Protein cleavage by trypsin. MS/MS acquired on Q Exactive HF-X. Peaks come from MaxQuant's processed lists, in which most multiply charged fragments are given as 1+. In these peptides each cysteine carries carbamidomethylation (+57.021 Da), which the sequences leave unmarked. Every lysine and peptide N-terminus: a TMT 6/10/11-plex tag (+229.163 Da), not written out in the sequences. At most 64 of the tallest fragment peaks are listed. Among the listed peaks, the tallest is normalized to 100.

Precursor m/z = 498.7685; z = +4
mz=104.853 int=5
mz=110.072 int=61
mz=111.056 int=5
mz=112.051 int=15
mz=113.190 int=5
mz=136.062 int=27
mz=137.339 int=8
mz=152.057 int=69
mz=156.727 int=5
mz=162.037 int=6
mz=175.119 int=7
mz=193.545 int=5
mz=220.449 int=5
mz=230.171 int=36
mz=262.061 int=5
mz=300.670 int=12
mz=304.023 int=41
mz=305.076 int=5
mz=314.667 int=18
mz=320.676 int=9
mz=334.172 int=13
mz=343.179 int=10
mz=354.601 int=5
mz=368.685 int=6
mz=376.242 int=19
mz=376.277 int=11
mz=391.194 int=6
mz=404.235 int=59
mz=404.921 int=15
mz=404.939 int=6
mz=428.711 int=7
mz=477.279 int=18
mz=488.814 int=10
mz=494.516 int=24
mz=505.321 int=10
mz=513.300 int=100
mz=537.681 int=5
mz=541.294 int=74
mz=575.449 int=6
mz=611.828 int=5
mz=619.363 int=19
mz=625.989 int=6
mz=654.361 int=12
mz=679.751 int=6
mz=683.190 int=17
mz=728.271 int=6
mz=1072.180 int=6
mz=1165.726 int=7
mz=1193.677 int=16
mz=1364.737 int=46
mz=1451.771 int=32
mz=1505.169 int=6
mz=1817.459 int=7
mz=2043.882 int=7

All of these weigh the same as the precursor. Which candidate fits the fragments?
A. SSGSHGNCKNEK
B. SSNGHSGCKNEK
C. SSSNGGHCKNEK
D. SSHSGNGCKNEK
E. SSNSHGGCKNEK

The answer is D, SSHSGNGCKNEK. b and y ions matched: 8 for A, 7 for B, 6 for C, 13 for D and 7 for E.

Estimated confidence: 99%
Assigned peaks: y1 +K at 376.277, y2 +E at 505.321, y3 +N at 619.363, y4²⁺ +K at 488.814, y6 +GC at 1193.677, y7²⁺ +N at 654.361, y8 +G at 1364.737, y9 +S at 1451.771, b2 +SS at 404.235, b3 +H at 541.294, b4²⁺ +S at 314.667, b5²⁺ +G at 343.179, b7²⁺ +NG at 428.711, b5-H2O²⁺ at 334.172, b6-H2O²⁺ at 391.194, a2 at 376.242, a3 at 513.300, precursor-NH3⁴⁺ at 494.516, Imm-H at 110.072, tag ion at 230.171